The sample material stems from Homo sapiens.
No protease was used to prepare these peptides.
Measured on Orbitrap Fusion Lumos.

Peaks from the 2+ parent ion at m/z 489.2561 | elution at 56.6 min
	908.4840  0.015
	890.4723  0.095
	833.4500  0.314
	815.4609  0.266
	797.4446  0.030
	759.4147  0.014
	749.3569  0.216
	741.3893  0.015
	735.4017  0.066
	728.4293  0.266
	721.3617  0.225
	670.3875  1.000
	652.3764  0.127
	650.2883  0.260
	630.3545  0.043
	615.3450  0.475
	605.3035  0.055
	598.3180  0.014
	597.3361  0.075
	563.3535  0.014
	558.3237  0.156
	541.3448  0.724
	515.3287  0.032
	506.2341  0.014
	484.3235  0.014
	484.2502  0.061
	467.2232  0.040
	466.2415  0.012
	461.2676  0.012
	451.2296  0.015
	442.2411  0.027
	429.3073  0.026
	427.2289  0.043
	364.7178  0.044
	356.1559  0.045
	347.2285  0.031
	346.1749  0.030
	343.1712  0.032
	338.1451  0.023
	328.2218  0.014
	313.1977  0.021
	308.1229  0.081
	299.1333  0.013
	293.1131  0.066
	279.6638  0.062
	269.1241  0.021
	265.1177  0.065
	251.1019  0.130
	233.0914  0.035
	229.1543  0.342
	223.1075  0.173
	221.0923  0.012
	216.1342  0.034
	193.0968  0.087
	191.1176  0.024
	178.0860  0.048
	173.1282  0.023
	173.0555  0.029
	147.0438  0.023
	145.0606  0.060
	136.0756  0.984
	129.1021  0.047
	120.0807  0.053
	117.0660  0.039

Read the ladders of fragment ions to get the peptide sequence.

In neutral form, the 2+ precursor at m/z 489.2561 has a mass of 976.498 Da.

y ladder as read from the C-terminus, with water plus a proton (19.018) as the base:
y2 229.1543: +210.1365 = a gap that could be L/I + P
y3 328.2218: +99.0675 = V
y4 484.3235: +156.1017 = R
y5 541.3448: +57.0213 = G
y6 670.3875: +129.0427 = E
y7 833.4500: +163.0625 = Y
y8 890.4723: +57.0223 = G
The whole peptide (MH+) lies 87.03 above the last y ion, matching S

b series from the N-terminal end, starting value H+ (1.007):
b2 145.0606: +144.0533 = a gap that could be G + S
b3 308.1229: +163.0623 = Y
b? 650.2883: +342.1654 = a gap that could be R + W
b? 749.3569: +99.0686 = V
Subtract the last b ion from the whole peptide (MH+, less water): 210.14 = a gap that could be L/I + P

So far the sequence reads SGYEGRV[210.1365], with masses in place of the unread parts.

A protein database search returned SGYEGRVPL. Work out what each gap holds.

210.1365: PL, 210.137 by calculation
Peptide mass: 976.498 Da (calculated).

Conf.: very strong, 99%
Fragment matches: 117.0660 is a2, 136.0756 is imm(Y), 145.0606 is b2, 193.0968 is internal-GY-CO, 221.0923 is internal-GY, 229.1543 is y2, 265.1177 is internal-YE-CO, 293.1131 is internal-YE, 308.1229 is b3, 313.1977 is internal-GRV, 328.2218 is y3, 343.1712 is internal-EGR, 442.2411 is internal-EGRV, 484.3235 is y4, 506.2341 is internal-YEGR, 541.3448 is y5, 650.2883 is b6, 652.3764 is y6-H2O, 670.3875 is y6, 721.3617 is a7, 749.3569 is b7, 833.4500 is y7, 890.4723 is y8